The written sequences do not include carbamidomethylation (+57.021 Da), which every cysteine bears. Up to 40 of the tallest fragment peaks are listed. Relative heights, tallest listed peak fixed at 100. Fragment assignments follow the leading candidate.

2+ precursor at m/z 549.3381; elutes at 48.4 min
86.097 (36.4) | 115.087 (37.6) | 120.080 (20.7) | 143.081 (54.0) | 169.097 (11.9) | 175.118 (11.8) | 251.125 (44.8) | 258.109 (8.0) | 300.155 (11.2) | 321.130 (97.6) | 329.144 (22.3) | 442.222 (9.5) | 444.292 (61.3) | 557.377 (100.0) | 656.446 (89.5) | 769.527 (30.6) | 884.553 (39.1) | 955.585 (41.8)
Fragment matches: 175.118 [y1+] | 444.292 [y4+] | 557.377 [y5+] | 656.446 [y6+] | 769.527 [y7+] | 884.553 [y8+] | 955.585 [y9+] | 143.081 [b2+] | 329.144 [b4+] | 442.222 [b5+] | 115.087 [a2+] | 258.109 [internal AAD] | 300.155 [internal ADL] | 86.097 [immonium L/I]
Suggested sequence: AAADLVLGVIR
Match confidence: very high, 99%
Modified residues: none
Error: +1.1 ppm
Explained intensity: 76%
Bonds covered: 7 of 10
Protein: SIS domain-containing protein (RAM_14580, A0A9R0NVG4)
Species: Amycolatopsis mediterranei
Order taken from the database: G8-I10

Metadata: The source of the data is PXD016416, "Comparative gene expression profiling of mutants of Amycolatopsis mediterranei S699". Taxon: Amycolatopsis mediterranei S699. Sample details: material: cells. Digestion: trypsin. Instrument = Q Exactive.